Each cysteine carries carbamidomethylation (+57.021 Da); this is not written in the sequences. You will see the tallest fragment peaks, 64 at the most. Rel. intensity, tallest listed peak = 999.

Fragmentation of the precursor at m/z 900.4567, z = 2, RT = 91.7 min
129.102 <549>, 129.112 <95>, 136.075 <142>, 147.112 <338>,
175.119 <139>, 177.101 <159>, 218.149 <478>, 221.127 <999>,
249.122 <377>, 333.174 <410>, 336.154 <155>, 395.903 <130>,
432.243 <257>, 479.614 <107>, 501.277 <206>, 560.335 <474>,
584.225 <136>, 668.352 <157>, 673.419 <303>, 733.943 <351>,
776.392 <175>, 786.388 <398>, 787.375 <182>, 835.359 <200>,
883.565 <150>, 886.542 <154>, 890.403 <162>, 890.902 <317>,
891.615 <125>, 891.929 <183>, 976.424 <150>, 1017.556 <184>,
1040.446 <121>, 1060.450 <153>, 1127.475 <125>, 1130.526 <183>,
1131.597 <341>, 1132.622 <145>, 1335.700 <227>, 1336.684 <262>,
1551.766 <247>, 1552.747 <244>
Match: TFSEGFNMNVIKVDAK
Confidence: near certain, 99%
Molecular formula: C80H126N20O25S
Calculated mass: 1798.8924 Da
Matched intensity: 58%
Backbone bonds with an ion: 11 of 15
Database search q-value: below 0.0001
Protein: GMP synthase [glutamine-hydrolyzing] (guaA, A0ABN3Z535)
Location: 267-282
Precursor neutral mass: 1798.899 Da
Residues the ladder does not order: T1-F2, G5-F6, M8-V10
Fragment annotation: 129.10 y1-18; 147.11 y1; 218.15 y2; 221.13 a2; 249.12 b2; 333.17 y3; 336.15 b3; 432.24 y4; 560.34 y5; 668.35 y12(2+); 673.42 y6; 776.39 y14(2+); 891.93 parent-17(2+); 1017.56 y9; 1127.48 b10; 1131.60 y10; 1335.70 y12; 1551.77 y14

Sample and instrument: The sample material stems from Bacillus atrophaeus ATCC 9372. Protease for the digest: trypsin. Mass spectrometer used: Q Exactive HF.